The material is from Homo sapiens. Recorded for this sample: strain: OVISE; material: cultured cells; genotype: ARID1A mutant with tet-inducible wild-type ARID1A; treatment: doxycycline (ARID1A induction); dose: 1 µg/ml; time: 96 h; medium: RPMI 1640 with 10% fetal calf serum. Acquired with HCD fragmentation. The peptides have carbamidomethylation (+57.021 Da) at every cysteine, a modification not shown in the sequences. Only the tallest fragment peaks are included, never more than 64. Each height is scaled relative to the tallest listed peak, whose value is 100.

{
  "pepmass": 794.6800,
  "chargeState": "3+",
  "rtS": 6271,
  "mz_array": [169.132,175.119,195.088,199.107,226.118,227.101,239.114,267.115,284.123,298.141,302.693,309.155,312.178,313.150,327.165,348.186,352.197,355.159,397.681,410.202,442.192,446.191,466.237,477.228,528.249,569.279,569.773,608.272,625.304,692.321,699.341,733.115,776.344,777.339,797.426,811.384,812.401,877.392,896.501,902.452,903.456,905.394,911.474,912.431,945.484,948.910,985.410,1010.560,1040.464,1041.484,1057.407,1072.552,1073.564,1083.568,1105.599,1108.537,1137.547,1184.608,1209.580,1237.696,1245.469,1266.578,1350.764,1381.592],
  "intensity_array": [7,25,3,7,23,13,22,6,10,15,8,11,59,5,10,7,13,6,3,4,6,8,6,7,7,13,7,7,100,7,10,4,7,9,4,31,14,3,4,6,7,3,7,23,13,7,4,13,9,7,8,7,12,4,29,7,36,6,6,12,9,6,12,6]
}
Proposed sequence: MGPEASGWGQDEPQTWPTDHR
ID confidence: 99%
Calculated monoisotopic mass: 2381.0131 Da
Precursor mass error: +2.1 ppm
Share of listed intensity explained: 59%
Cleavages seen: 11 of 20
Organism: Homo sapiens
Order taken from the database: M1-A5, G7-Q10, P13-Q14, T18-D19
Fragment matches:
ion	m/z
y1	175.119
int. PT	199.107
int. PQ	226.118
int. PE	227.101
int. GPE	284.123
int. PEA	298.141
int. PQT-H2O	309.155
y2	312.178
y5++	313.150
int. PQT	327.165
int. EPQ	355.159
y6-NH3++	397.681
int. PEASG	442.192
y4	528.249
y9++	569.279
y5-NH3	608.272
y5	625.304
y6	811.384
y15++	905.394
y7	912.431
y16++	948.910
y18-NH3++	1040.464
y9	1137.547
b12	1245.469
y10	1266.578
y11	1381.592